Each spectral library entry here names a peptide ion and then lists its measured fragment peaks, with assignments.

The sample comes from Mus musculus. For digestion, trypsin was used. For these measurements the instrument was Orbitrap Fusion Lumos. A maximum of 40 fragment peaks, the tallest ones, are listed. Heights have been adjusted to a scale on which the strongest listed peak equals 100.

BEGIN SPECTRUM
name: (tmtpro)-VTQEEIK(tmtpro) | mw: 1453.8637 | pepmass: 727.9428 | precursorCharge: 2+
m/z 173.151 | ab 14
m/z 230.115 | ab 10 | label int TQ
m/z 230.171 | ab 78
m/z 233.182 | ab 10
m/z 305.216 | ab 68 | label intact tag
m/z 376.290 | ab 45 | label a1
m/z 388.290 | ab 12
m/z 403.283 | ab 16
m/z 404.286 | ab 96 | label b1
m/z 450.318 | ab 12
m/z 451.322 | ab 92 | label y1
m/z 488.201 | ab 11 | label int TQEE
m/z 504.325 | ab 11
m/z 505.334 | ab 33 | label b2
m/z 564.407 | ab 48 | label y2
m/z 615.383 | ab 10 | label b3-18
m/z 633.392 | ab 36 | label b3
m/z 693.451 | ab 41 | label y3
m/z 734.443 | ab 14 | label a4
m/z 747.397 | ab 11
m/z 762.440 | ab 46 | label b4
m/z 822.486 | ab 23 | label y4
m/z 863.479 | ab 15 | label a5
m/z 890.471 | ab 11
m/z 891.477 | ab 97 | label b5
m/z 895.494 | ab 8
m/z 896.481 | ab 11
m/z 950.548 | ab 14 | label y5
m/z 976.583 | ab 15
m/z 995.541 | ab 8
m/z 1003.566 | ab 9
m/z 1004.568 | ab 36 | label b6
m/z 1051.603 | ab 43 | label y6
m/z 1150.681 | ab 17
m/z 1225.715 | ab 11
m/z 1280.723 | ab 15
m/z 1293.729 | ab 29
m/z 1297.758 | ab 12
m/z 1298.748 | ab 82
m/z 1299.752 | ab 100
END SPECTRUM
How sure: 99%

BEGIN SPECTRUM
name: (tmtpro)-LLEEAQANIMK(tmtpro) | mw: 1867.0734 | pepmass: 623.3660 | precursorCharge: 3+
m/z 101.071 | ab 29 | label Imm-Q
m/z 102.055 | ab 36 | label Imm-E
m/z 120.081 | ab 17
m/z 183.078 | ab 10
m/z 186.088 | ab 12 | label int AN
m/z 200.104 | ab 18 | label int AQ
m/z 200.140 | ab 14
m/z 226.120 | ab 10
m/z 230.172 | ab 18
m/z 241.083 | ab 7 | label int EE-18
m/z 259.094 | ab 8 | label int EE
m/z 305.217 | ab 15 | label intact tag
m/z 330.717 | ab 7
m/z 337.197 | ab 10
m/z 341.147 | ab 8
m/z 372.735 | ab 7
m/z 395.240 | ab 15
m/z 418.301 | ab 36 | label b1
m/z 420.242 | ab 14
m/z 430.759 | ab 12
m/z 451.322 | ab 58 | label y1
m/z 519.313 | ab 27
m/z 531.385 | ab 50 | label b2
m/z 533.327 | ab 23
m/z 582.363 | ab 82 | label y2
m/z 604.365 | ab 41
m/z 618.360 | ab 12
m/z 660.427 | ab 82 | label b3
m/z 666.382 | ab 24
m/z 667.383 | ab 26
m/z 673.387 | ab 48
m/z 691.397 | ab 51
m/z 695.449 | ab 13 | label y3
m/z 761.481 | ab 9 | label a4
m/z 789.472 | ab 100 | label b4
m/z 809.482 | ab 9
m/z 860.509 | ab 48 | label b5
m/z 905.491 | ab 46
m/z 988.577 | ab 9 | label b6
m/z 1019.539 | ab 31
END SPECTRUM
How sure: 99%

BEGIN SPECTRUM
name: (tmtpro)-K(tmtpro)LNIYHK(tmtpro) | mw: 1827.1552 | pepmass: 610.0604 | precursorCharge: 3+
m/z 110.072 | ab 65 | label Imm-H
m/z 120.081 | ab 12
m/z 173.150 | ab 11
m/z 175.120 | ab 22
m/z 230.172 | ab 62
m/z 233.181 | ab 15
m/z 255.147 | ab 11
m/z 285.011 | ab 13
m/z 299.065 | ab 11
m/z 305.215 | ab 39 | label intact tag
m/z 323.228 | ab 37
m/z 355.073 | ab 34
m/z 369.264 | ab 12 | label b1^2+
m/z 388.291 | ab 14
m/z 434.262 | ab 10
m/z 451.323 | ab 48 | label y1
m/z 482.823 | ab 35 | label b3^2+
m/z 523.293 | ab 17
m/z 525.373 | ab 17
m/z 588.381 | ab 30 | label y2
m/z 620.899 | ab 14 | label b5^2+
m/z 751.446 | ab 22 | label y3
m/z 801.456 | ab 11
m/z 810.532 | ab 13
m/z 836.529 | ab 13
m/z 837.024 | ab 28
m/z 837.515 | ab 28
m/z 964.638 | ab 12 | label b3
m/z 989.572 | ab 11
m/z 1045.587 | ab 12
m/z 1046.584 | ab 12
m/z 1057.603 | ab 25
m/z 1062.618 | ab 84
m/z 1063.617 | ab 100
m/z 1065.600 | ab 21
m/z 1091.629 | ab 12
m/z 1505.912 | ab 11
m/z 1515.941 | ab 17
m/z 1517.925 | ab 37
m/z 1519.935 | ab 23
END SPECTRUM
How sure: 99%

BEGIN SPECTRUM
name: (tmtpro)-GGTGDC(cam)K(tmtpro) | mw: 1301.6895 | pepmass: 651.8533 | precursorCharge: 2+
m/z 119.116 | ab 11
m/z 121.122 | ab 10
m/z 173.151 | ab 11
m/z 175.121 | ab 7
m/z 175.158 | ab 6
m/z 213.315 | ab 6
m/z 230.171 | ab 74
m/z 233.183 | ab 16
m/z 248.193 | ab 6
m/z 254.425 | ab 6
m/z 305.215 | ab 33 | label intact tag
m/z 362.237 | ab 16 | label b1
m/z 388.289 | ab 8
m/z 419.260 | ab 9 | label b2
m/z 451.322 | ab 27 | label y1
m/z 492.302 | ab 5
m/z 520.304 | ab 9 | label b3
m/z 611.354 | ab 58 | label y2
m/z 674.580 | ab 6
m/z 692.358 | ab 54 | label b5
m/z 699.171 | ab 6
m/z 726.379 | ab 8 | label y3
m/z 783.404 | ab 13 | label y4
m/z 824.389 | ab 8 | label a6
m/z 844.380 | ab 7
m/z 852.396 | ab 10 | label b6
m/z 870.399 | ab 12
m/z 884.458 | ab 10 | label y5
m/z 919.415 | ab 9
m/z 941.473 | ab 9 | label y6
m/z 992.468 | ab 8
m/z 998.502 | ab 11
m/z 1073.544 | ab 19
m/z 1102.559 | ab 7
m/z 1129.576 | ab 13
m/z 1130.553 | ab 13
m/z 1141.565 | ab 22
m/z 1146.567 | ab 62
m/z 1147.578 | ab 100
m/z 1149.603 | ab 9
END SPECTRUM
How sure: 99%